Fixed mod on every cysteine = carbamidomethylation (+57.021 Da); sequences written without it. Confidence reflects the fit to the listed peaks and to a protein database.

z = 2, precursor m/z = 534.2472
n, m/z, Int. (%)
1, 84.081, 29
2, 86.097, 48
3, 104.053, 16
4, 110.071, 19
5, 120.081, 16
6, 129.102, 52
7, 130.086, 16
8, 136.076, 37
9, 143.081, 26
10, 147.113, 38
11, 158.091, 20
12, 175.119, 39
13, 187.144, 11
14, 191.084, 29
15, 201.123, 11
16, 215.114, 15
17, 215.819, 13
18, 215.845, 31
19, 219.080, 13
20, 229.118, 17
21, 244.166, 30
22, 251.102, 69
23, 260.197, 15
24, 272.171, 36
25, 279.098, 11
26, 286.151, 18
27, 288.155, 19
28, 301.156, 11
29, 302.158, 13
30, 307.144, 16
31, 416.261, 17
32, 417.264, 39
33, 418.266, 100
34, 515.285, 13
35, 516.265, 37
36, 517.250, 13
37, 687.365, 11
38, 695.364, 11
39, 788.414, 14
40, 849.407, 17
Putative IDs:
1. SMTLQEACK [strong, 90%]
Molecular formula: C42H74N12O16S2 | Precursor mass error: +1.1 ppm | Share of listed intensity explained: 27% | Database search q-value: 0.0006 | Neutral mass: 1066.480 Da | Order not shown by the fragments: S1-M2, T3-A7
Assigned peaks: imm K-NH3 84.08, imm L/I 86.10, imm M 104.05, y1-H2O+ 129.10, y1-NH3+ 130.09, y1+ 147.11, a2+ 191.08, b2+ 219.08, y2+ 307.14, y7+ 849.41

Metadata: The digesting enzyme was trypsin. These are HCD spectra acquired on Q Exactive HF-X.